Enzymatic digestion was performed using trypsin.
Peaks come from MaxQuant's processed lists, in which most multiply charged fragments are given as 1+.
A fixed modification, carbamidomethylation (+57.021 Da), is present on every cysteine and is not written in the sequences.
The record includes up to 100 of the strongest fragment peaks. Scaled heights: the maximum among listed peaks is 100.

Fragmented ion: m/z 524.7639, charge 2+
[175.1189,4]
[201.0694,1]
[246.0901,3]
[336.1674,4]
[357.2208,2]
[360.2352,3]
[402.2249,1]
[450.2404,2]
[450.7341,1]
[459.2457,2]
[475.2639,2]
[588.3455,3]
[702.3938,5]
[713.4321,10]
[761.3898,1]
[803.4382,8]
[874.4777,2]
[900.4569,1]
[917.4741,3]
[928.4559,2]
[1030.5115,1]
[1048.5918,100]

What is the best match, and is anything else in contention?
MNTNIDGKR
Estimated confidence: confident, 99%

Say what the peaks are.
y7 803.4382, y6 702.3938, y1 175.1189, y8 917.4741, y5 588.3455, y3 360.2352, b2 246.0901, y4 475.2639, y8 2+ 459.2457, y8-H2O 2+ 450.2404, y8-NH3 900.4569, y8-NH3 2+ 450.7341, y7 2+ 402.2249

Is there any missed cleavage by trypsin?
1, on the C-terminal side of K8.

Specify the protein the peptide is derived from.
Small ribosomal subunit protein uS13 (RpS18, Q962R1, Spodoptera frugiperda), residues 16 to 24 (shared; other genes: 1).

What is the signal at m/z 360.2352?
m/z 360.2352 corresponds to y3, i.e. the last 3 residues (GKR), charge 1+.

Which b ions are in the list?
b2.